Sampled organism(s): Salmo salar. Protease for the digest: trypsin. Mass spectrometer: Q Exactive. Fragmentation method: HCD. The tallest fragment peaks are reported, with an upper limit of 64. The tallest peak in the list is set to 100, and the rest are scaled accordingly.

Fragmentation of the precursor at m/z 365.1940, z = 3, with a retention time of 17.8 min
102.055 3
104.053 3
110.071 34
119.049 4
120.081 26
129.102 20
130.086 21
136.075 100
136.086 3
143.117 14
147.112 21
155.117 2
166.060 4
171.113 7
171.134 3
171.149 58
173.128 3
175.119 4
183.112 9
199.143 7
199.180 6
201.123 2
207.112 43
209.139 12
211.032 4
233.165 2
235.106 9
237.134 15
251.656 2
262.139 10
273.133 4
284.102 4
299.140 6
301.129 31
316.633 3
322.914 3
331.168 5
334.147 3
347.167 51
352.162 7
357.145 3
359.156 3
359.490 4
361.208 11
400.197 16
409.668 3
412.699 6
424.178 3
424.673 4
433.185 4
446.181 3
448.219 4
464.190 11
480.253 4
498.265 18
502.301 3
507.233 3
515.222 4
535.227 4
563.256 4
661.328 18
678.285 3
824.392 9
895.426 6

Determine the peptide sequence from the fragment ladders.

Precursor (3+) at m/z 365.1940: neutral mass 1092.560 Da.

Start at 19.018 (water plus a proton) and follow the y series from the C-terminus:
y1 147.112: +128.094 = K
y2 262.139: +115.027 = D
y3 361.208: +99.069 = V
y4 498.265: +137.057 = H
y5 661.328: +163.063 = Y
y6 824.392: +163.064 = Y
y7 895.426: +71.034 = A
The whole peptide (MH+) lies 198.14 above the last y ion, matching perhaps V + V

Together the steps give [gap 198.14]AYYHVDK, with each open stretch written as its mass.

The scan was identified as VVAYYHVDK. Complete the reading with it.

- VV: calculated 198.137, observed 198.14
Total: 1092.560 Da calculated, 1092.560 Da from the precursor.

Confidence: 0.99
Ions assigned: 147.112 y1 | 262.139 y2 | 361.208 y3 | 498.265 y4 | 661.328 y5 | 331.168 y5 2+ | 824.392 y6 | 412.699 y6 2+ | 895.426 y7 | 448.219 y7 2+ | 199.143 b2 | 129.102 y1-H2O | 130.086 y1-NH3 | 480.253 y4-H2O | 171.149 a2 | 143.117 int(VA-CO) | 171.113 int(VA) | 207.112 int(AY-CO) | 209.139 int(HV-CO) | 235.106 int(AY) | 237.134 int(HV) | 273.133 int(YH-CO) | 301.129 int(YH) | 352.162 int(HVD) | 400.197 int(YHV) | 464.190 int(YYH) | 515.222 int(YHVD) | 535.227 int(AYYH) | 563.256 int(YYHV) | 110.071 H immonium | 136.075 Y immonium